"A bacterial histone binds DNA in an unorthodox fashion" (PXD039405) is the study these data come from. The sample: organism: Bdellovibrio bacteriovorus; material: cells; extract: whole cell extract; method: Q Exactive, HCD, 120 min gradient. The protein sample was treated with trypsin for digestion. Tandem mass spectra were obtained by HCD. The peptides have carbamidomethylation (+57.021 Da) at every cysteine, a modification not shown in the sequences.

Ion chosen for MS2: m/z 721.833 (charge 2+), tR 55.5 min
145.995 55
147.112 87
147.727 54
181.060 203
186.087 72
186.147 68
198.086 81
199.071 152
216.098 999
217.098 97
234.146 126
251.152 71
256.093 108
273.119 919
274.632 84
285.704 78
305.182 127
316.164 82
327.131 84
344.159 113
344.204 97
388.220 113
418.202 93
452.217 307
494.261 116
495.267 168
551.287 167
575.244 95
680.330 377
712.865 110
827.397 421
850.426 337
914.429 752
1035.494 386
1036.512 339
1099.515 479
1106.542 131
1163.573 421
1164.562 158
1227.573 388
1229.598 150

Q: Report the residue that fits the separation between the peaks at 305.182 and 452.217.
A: Gap of 147.035 observed, consistent with residue mass 147.035 for methionine (M) with oxidation.

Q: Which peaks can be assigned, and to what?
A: y1 (147.112); y2 (234.146); y3 (305.182); y4 (452.217); y5 (551.287); y6 (680.330); y7 (827.397); y8 (914.429); y10 (1099.515); y12 (1227.573); b2 (216.098); b3 (273.119); b4 (344.159); y4-CH4SO (388.220); y8-CH4SO (850.426); y11-CH4SO (1106.542); y12-CH4SO (1163.573); b2-H2O (198.086); b2-NH3 (199.071); b3-NH3 (256.093); b4-NH3 (327.131); a4 (316.164); internal QG (186.087)

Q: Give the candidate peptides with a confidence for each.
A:
  SQGAGQSFEVM(+15.99)ASK, 0.99

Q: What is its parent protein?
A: Asparagine--tRNA ligase (asnS, A0A150WFH3, Bdellovibrio bacteriovorus), residues 82 to 95.